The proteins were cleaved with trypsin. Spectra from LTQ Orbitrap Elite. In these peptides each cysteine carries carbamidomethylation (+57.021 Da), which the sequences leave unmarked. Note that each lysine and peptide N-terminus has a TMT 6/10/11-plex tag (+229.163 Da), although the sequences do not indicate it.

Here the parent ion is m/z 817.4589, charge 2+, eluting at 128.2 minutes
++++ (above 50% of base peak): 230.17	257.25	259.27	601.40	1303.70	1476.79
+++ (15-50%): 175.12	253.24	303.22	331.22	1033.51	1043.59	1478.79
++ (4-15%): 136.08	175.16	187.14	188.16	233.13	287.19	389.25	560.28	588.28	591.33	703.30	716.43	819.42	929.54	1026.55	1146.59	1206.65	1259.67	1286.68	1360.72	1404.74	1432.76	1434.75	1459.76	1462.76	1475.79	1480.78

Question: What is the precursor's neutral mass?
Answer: 1632.903 Da. Working: subtract the proton mass 1.00728 from the m/z, then multiply by 2.

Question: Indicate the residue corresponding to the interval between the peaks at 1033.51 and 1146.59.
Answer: The distance between the peaks is 113.08, which fits the residue mass of leucine or isoleucine (L/I), 113.08.

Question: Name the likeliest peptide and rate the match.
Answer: {"TPYNNVDLVTIR": "99%"}

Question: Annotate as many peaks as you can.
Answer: 136.08 immonium Y, 175.12 y1, 230.17 cleaved tag, 303.22 a1, 331.22 b1, 389.25 y3, 588.28 int PYNNV, 591.33 b3, 601.40 y5, 703.30 int PYNNVD, 716.43 y6, 819.42 b5, 929.54 y8, 1026.55 y9-NH3, 1033.51 b7, 1043.59 y9, 1146.59 b8, 1206.65 y10, 1286.68 y11-NH3, 1303.70 y11

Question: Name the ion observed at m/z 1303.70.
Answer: m/z 1303.70 is y11: the last 11 residues (PYNNVDLVTIR), charge 1+.

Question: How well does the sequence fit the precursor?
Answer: The m/z should be 817.4592 in theory, so the error is -0.3 ppm.

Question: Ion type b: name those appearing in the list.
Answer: b1, b3, b5, b7 and b8.

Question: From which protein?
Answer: Isocitrate dehydrogenase [NAD] subunit, mitochondrial (MGAL_10B075138, A0A8B6CIE6), residues 136 to 147.